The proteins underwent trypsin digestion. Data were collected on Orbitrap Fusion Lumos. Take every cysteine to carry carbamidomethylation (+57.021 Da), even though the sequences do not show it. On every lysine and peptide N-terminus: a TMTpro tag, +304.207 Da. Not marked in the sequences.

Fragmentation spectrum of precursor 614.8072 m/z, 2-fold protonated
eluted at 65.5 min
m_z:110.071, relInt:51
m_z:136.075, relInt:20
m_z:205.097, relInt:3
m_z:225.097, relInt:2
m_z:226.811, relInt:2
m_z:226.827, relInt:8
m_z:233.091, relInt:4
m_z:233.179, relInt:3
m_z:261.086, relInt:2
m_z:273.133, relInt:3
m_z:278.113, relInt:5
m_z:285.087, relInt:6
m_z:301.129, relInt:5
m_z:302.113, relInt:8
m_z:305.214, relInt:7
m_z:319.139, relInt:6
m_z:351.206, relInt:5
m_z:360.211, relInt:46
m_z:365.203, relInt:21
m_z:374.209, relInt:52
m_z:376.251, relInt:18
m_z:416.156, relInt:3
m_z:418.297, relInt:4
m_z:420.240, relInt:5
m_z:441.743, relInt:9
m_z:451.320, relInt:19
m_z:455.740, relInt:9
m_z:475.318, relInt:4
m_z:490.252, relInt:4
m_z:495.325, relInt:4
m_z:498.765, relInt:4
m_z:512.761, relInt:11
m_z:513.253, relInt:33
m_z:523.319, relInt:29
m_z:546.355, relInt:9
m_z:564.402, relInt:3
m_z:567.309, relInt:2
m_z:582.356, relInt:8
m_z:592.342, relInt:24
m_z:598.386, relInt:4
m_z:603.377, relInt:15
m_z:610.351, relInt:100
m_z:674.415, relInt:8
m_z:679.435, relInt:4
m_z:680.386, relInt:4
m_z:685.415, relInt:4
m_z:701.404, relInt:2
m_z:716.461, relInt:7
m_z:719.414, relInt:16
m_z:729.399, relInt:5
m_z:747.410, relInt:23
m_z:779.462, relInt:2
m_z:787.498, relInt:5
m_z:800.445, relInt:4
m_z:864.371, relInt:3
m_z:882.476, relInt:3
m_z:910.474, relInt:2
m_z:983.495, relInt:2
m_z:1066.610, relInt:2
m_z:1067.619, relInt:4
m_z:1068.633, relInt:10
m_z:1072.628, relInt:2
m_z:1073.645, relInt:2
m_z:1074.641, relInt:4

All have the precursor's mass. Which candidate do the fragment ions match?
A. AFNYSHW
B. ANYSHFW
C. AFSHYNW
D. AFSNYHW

It's C: AFSHYNW.

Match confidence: 0.98
Annotated peaks: 205.097 [y1] | 319.139 [y2] | 376.251 [b1] | 523.319 [b2] | 610.351 [b3] | 747.410 [b4] | 374.209 [b4++] | 910.474 [b5] | 455.740 [b5++] | 512.761 [b6++] | 301.129 [y2-H2O] | 302.113 [y2-NH3] | 592.342 [b3-H2O] | 729.399 [b4-H2O] | 365.203 [b4-H2O++] | 495.325 [a2] | 582.356 [a3] | 719.414 [a4] | 882.476 [a5] | 225.097 [int. SH] | 278.113 [int. YN] | 110.071 [immonium H] | 136.075 [immonium Y] | 305.214 [cleaved tag]